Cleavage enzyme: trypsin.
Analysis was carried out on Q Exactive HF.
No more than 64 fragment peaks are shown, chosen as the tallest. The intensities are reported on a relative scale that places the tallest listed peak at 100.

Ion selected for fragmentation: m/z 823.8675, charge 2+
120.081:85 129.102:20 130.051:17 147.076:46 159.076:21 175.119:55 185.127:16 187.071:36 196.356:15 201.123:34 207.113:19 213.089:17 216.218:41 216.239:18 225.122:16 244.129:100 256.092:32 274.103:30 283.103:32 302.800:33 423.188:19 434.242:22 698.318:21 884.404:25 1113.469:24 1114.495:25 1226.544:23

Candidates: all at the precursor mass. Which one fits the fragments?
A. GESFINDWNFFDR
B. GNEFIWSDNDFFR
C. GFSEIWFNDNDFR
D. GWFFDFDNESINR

The answer is A, GESFINDWNFFDR. Matched fragment ions of the b and y series: 7 for A, 2 for B, 3 for C and 1 for D.

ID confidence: 99%
Peak assignments:
120.081	immonium F
159.076	a2+
175.119	y1+
187.071	b2+
256.092	b3-H2O+
274.103	b3+
698.318	y5+
884.404	y6+
1113.469	y8+
1226.544	y9+